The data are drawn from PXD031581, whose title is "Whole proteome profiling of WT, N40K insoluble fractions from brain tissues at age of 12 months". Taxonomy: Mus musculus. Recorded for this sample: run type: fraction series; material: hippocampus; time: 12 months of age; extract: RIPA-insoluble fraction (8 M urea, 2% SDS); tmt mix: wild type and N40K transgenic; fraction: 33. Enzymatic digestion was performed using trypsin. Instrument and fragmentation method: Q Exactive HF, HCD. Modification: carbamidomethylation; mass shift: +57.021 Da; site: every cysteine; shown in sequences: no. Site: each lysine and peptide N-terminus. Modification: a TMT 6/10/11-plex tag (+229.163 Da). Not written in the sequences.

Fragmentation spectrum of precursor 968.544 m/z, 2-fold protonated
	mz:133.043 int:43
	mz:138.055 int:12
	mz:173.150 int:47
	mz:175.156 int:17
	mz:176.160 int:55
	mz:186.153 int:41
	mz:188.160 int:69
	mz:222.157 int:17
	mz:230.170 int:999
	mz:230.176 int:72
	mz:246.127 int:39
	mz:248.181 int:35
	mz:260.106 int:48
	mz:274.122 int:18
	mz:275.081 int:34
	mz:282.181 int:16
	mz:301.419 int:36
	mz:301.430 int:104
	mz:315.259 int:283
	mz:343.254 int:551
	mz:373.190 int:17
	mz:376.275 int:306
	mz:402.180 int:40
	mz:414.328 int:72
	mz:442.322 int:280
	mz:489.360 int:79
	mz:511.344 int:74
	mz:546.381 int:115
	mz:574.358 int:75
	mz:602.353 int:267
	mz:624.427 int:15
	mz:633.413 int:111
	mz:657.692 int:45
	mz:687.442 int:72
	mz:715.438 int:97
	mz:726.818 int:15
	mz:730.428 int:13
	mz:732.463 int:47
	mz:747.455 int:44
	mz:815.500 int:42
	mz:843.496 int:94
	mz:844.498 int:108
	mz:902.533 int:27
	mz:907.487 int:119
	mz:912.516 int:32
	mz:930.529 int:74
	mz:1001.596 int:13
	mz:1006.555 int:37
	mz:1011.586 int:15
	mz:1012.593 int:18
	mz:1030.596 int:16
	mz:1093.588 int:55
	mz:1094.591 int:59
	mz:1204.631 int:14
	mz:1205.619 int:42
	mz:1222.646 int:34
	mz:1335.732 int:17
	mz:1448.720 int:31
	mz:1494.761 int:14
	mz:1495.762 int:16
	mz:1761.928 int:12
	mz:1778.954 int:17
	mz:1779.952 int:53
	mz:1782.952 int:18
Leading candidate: LVCLQSVCNSGLK
How sure: confident
Other candidates: none close
Modified residues: only the fixed ones; Calculated monoisotopic mass: 1935.0687 Da; Intensity explained: 79%; Bond coverage: 12 of 12; Source protein: Vacuolar protein sorting-associated protein 33A (Vps33a, Q9D2N9); Observed mass: 1935.073 Da; Order taken from the database: none
Peaks accounted for: 376.275 = y1 | 489.360 = y2 | 546.381 = y3 | 633.413 = y4 | 747.455 = y5 | 907.487 = y6 | 1006.555 = y7 | 1093.588 = y8 | 1494.761 = y11 | 343.254 = b1 | 442.322 = b2 | 602.353 = b3 | 715.438 = b4 | 843.496 = b5 | 930.529 = b6 | 730.428 = y5-NH3 | 912.516 = b6-H2O | 1011.586 = b7-H2O | 315.259 = a1 | 414.328 = a2 | 574.358 = a3 | 687.442 = a4 | 815.500 = a5 | 902.533 = a6 | 246.127 = int. CL-CO | 260.106 = int. VC | 274.122 = int. CL | 275.081 = int. CN | 373.190 = int. VCL | 402.180 = int. CLQ | 133.043 = imm. C(cam) | 230.170 = intact tag | 1012.593 = b7-H2O isotope | 1094.591 = y8 isotope | 1495.762 = y11 isotope